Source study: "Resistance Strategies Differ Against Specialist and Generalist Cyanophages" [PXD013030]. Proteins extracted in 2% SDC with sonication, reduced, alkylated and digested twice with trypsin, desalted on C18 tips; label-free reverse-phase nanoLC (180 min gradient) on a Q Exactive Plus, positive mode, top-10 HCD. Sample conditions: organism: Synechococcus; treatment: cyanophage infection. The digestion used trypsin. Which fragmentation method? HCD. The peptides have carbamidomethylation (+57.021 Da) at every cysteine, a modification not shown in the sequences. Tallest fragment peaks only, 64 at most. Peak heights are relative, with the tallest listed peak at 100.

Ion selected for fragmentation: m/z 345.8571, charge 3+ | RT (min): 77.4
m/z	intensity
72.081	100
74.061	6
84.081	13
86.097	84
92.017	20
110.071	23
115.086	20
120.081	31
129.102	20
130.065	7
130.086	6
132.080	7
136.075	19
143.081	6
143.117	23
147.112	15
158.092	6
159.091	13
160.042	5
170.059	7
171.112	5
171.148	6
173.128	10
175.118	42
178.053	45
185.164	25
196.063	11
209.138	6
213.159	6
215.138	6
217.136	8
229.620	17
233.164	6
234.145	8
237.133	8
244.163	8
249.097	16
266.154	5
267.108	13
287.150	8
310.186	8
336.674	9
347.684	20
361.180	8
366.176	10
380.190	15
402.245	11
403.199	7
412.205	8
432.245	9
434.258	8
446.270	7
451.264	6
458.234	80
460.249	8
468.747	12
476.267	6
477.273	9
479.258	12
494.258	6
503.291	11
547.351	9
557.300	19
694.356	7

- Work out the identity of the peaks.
  175.118 y1, 361.180 y3, 458.234 y4, 229.620 y4^2, 557.300 y5, 694.356 y6, 347.684 y6^2, 412.205 y7^2, 468.747 y8^2, 213.159 b2, 479.258 b4, 158.092 y1-NH3, 403.199 y7-H2O^2, 185.164 a2, 451.264 a4, 209.138 int(HV-CO), 237.133 int(HV), 249.097 int(EH-H2O), 267.108 int(EH), 366.176 int(EHV), 380.190 int(LEH), 72.081 imm V, 86.097 imm L/I, 110.071 imm H

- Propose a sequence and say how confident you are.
  VLEHVPGER
Assignment confidence: confident

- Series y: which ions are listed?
  y1, y3, y4, y5, y6, y7 and y8.

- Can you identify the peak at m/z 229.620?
  The peak at m/z 229.620 comes from y4^2, that is, the last 4 residues (PGER), charge 2+.

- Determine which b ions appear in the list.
  b2 and b4.